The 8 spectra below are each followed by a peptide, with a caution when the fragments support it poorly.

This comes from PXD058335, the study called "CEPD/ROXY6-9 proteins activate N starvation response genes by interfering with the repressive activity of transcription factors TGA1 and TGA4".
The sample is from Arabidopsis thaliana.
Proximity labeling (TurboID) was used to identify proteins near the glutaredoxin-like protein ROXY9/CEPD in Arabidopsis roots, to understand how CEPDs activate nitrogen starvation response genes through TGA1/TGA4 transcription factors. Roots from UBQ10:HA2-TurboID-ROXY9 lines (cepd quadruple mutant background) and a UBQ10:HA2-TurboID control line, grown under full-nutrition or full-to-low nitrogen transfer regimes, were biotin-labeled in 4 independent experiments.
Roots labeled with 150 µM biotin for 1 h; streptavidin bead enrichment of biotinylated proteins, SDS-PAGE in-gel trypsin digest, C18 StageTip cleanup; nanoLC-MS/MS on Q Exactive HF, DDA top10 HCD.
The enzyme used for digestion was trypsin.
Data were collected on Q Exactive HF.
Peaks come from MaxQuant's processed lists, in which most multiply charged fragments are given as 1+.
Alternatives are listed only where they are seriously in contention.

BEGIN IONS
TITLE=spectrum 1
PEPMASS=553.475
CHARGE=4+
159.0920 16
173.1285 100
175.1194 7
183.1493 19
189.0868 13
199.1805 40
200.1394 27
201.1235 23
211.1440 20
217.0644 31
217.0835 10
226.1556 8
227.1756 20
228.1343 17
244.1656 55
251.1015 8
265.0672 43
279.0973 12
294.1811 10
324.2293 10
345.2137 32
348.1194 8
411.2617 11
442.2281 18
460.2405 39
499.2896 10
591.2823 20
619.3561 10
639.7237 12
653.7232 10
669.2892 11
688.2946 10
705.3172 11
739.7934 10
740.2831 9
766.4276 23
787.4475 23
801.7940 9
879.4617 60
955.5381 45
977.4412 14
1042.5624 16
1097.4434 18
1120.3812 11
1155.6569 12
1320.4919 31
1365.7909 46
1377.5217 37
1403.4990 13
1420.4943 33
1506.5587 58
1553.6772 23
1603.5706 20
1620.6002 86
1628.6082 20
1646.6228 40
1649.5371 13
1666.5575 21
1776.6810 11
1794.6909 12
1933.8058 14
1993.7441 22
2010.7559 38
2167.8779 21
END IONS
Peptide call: SLSELEMFTEDGENMDTPK with a calcium ion in place of two protons (+37.947 Da) (unlocalised) - good, 90%
Fragment assignments:
a2 173.1285
b14 1620.6002
b13 1506.5587
y2 244.1656
y4 460.2405
y17 2010.7559
b12 1377.5217
y3 345.2137
b11 1320.4919
b2 201.1235
y17-17 1993.7441
y5 591.2823
b14-17 1603.5706
y4-18 442.2281
internal SE-28 189.0868
y12-18 1403.4990
y15 1794.6909
y15-18 1776.6810
y6 705.3172
internal SE 217.0835
y6-17 688.2946
y2-18 226.1556

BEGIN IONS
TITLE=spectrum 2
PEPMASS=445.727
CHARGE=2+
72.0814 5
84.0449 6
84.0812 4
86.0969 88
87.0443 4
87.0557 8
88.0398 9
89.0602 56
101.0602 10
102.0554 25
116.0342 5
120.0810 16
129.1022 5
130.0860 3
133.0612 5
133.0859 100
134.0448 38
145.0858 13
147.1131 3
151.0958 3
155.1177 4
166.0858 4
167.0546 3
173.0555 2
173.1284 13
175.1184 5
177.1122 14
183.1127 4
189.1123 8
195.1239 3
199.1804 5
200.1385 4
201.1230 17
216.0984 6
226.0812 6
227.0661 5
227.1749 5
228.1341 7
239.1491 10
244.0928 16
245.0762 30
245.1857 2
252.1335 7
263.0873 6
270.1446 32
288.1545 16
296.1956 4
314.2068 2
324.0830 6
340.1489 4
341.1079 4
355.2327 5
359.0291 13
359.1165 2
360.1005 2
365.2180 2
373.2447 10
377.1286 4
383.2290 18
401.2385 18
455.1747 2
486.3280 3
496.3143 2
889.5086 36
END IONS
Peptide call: LSSLLNED - firm, 99%
Molecular formula: C37H63N9O16
Fragment assignments:
immonium L/I 86.0969
y1 134.0448
b3-18 270.1446
y2-18 245.0762
immonium E 102.0554
b4-18 383.2290
b4 401.2385
b2 201.1230
b3 288.1545
a2 173.1284
a4 373.2447
immonium D 88.0398
immonium N 87.0557
immonium E-18 84.0449
y2 263.0873
y1-18 116.0342
b2-18 183.1127
y3 377.1286
internal SLL-18 296.1956
y3-18 359.1165
y3-17 360.1005
internal SLL 314.2068
b5-18 496.3143

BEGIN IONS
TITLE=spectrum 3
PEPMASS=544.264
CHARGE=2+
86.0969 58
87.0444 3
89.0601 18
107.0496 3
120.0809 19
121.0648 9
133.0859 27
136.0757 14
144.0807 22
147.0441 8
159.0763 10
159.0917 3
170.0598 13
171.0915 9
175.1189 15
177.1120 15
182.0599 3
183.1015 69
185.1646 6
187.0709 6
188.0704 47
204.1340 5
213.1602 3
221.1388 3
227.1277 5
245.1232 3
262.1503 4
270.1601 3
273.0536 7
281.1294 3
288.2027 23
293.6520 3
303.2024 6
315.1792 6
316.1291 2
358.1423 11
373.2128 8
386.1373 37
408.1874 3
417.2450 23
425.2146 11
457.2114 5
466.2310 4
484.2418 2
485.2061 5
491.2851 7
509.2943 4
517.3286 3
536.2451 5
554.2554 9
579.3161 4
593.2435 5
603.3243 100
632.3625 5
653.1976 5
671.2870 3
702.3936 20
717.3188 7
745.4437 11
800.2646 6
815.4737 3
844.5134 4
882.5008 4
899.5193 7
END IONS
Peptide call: C[+39.9949]ELVWEIR - fair, 75%; something else - speculative, 25%
Fragment assignments:
y4 603.3243
immonium L/I 86.0969
b3 386.1373
y3 417.2450
y2 288.2027
y5 702.3936
y1 175.1189
a3 358.1423
b2 273.0536
internal LV-28 185.1646
a4 457.2114
b4 485.2061
b5 671.2870
immonium W 159.0917
y6 815.4737
internal LV 213.1602
y4-17^2+ 293.6520
internal WE 316.1291

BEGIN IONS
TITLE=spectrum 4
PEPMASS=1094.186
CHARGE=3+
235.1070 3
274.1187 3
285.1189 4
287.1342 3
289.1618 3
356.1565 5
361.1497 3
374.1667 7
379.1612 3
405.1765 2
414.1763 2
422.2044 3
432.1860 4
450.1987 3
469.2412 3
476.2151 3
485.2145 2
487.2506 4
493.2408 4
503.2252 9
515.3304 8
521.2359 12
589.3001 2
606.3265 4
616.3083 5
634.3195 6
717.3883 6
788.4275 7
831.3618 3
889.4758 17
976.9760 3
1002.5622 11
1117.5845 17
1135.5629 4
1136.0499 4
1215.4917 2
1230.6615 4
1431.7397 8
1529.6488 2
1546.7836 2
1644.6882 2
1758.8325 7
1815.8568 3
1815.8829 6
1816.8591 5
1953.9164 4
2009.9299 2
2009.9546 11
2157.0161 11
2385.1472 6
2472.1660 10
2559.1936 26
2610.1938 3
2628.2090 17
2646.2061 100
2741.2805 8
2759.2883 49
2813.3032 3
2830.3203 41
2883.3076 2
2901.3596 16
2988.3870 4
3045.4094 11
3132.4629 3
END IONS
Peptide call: FSGSAAISSSDLFGHGPDDSNIDITASDLINR via the M+1 peak - firm, 99%
Molecular formula: C139H215N39O53
Fragment assignments:
y25 2646.2061
y26 2759.2883
y27 2830.3203
y24 2559.1936
y25-18 2628.2090
y8 889.4758
y10 1117.5845
y28 2901.3596
b6 521.2359
y19 2009.9546
y9 1002.5622
y20 2157.0161
y30 3045.4094
y23 2472.1660
b6-18 503.2252
y13 1431.7397
y26-18 2741.2805
y4 515.3304
y16 1758.8325
y7 788.4275
y17 1815.8829
y22 2385.1472
b7 634.3195
y6 717.3883
b7-18 616.3083
y29 2988.3870
y11 1230.6615
y21^2+ 1135.5629
a7 606.3265
b5-18 432.1860
a6 493.2408
b2 235.1070
y27-17 2813.3032
y31 3132.4629
b5 450.1987
b4-18 361.1497
y18^2+ 976.9760
b3-18 274.1187
internal GSAA 287.1342
a5 422.2044
y2 289.1618
b4 379.1612
y14 1546.7836

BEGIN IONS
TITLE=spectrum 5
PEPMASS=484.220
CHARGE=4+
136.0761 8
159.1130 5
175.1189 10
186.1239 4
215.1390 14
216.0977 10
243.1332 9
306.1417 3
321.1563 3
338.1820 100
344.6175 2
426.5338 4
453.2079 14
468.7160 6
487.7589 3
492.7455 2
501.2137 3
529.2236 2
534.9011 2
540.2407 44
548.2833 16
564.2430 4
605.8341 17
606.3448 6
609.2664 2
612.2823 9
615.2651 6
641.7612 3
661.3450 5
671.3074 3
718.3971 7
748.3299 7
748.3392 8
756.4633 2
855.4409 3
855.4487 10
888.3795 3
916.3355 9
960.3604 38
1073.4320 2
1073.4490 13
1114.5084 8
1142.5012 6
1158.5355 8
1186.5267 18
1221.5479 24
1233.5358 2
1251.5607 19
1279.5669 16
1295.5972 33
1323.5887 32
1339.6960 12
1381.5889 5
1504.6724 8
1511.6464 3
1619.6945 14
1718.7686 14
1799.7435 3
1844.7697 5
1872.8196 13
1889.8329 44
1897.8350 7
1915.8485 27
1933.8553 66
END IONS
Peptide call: TNVDYTIDLLHASDYR plus a calcium ion in place of two protons (+37.947 Da), site not determined - good, 90%
Fragment assignments:
y2 338.1820
parent 1933.8553
y4 540.2407
b8 960.3604
a11 1295.5972
b11 1323.5887
b10 1186.5267
internal TI 215.1390
y13 1619.6945
y3 453.2079
y14 1718.7686
b9 1073.4490
y1 175.1189
b2 216.0977
immonium Y 136.0761
a10 1158.5355
y6 748.3392
y12 1504.6724
y9^2+ 564.2430
y2-17 321.1563
y5^2+ 306.1417
y11^2+ 671.3074
y8^2+ 487.7589

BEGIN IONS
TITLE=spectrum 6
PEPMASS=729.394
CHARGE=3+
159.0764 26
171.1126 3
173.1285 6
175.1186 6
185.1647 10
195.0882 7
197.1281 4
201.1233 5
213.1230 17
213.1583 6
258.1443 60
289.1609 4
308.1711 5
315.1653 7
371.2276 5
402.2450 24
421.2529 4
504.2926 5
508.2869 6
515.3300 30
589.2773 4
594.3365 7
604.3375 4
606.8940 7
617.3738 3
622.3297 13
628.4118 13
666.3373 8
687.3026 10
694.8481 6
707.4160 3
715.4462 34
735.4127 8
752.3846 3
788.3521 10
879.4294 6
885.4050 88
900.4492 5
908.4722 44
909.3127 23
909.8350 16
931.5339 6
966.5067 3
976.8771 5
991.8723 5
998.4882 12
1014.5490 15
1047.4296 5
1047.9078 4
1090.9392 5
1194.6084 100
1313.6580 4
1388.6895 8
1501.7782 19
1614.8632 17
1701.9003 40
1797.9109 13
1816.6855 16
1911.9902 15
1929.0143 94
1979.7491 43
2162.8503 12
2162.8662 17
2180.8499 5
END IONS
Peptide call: SAVLNSLIGHPVLPTGEN[-17.0265]GATR - fair, 65%; something else - speculative, 35%
Fragment assignments:
y12 1194.6084
y19 1929.0143
y9 885.4050
b3 258.1443
y18^2+ 908.4722
y17 1701.9003
b2 159.0764
y15 1501.7782
y16 1614.8632
y20^2+ 1014.5490
y19-17 1911.9902
y18-18 1797.9109
y10 998.4882
internal VL-28 185.1647
y7 687.3026
y8 788.3521
y13^2+ 666.3373
y14 1388.6895
internal GH 195.0882
internal LNS 315.1653
internal VL 213.1583
y1 175.1186
y14^2+ 694.8481
internal SL-28 173.1285
b4 371.2276
internal IGH 308.1711
internal SL 201.1233
y13-18 1313.6580
internal PV 197.1281
internal LIGH 421.2529
internal AV 171.1126

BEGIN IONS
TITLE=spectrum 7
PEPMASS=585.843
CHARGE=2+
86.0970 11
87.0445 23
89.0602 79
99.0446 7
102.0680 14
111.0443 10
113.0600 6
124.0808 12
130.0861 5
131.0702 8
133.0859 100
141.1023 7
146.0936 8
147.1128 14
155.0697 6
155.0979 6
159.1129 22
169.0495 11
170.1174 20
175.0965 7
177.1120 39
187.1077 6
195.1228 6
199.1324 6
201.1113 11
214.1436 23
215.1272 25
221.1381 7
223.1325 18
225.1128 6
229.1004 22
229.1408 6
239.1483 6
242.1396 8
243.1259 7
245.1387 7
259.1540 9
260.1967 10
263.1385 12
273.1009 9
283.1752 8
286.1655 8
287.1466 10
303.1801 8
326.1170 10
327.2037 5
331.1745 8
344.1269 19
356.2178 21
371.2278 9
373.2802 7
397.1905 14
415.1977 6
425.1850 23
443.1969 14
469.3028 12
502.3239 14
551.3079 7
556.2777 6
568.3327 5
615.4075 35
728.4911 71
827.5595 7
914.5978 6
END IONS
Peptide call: C[+39.9949]ISVLLELIK - fair, 75%; something else - speculative, 25%
Fragment assignments:
y6 728.4911
y5 615.4075
b4-18 425.1850
a2 229.1004
internal LLE 356.2178
b3 344.1269
b4 443.1969
y4 502.3239
y1 147.1128
internal LLEL 469.3028
immonium L/I 86.0970
y2 260.1967
b3-18 326.1170
y3 373.2802
y7 827.5595
b5 556.2777
a4 415.1977
y8 914.5978
y1-17 130.0861

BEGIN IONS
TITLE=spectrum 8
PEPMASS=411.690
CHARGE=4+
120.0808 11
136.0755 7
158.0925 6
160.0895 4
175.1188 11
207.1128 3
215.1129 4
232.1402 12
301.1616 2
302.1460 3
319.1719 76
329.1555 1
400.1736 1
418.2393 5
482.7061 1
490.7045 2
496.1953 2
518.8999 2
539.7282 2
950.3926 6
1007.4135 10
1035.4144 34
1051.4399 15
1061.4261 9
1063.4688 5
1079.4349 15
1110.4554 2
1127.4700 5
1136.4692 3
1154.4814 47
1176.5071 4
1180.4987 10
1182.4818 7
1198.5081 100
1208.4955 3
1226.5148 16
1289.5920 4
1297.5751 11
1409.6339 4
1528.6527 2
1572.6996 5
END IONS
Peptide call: AYNETFTLTFVSGR with a calcium ion in place of two protons (+37.947 Da) (unlocalised) - good, 90%
Fragment assignments:
y3 319.1719
b9 1079.4349
a9 1051.4399
y2 232.1402
immonium F 120.0808
y1 175.1188
b9-18 1061.4261
immonium Y 136.0755
y1-17 158.0925
y4 418.2393
y13 1572.6996
y12 1409.6339
y2-17 215.1129
y3^2+ 160.0895
a2 207.1128
b10-18 1208.4955
y3-17 302.1460
y3-18 301.1616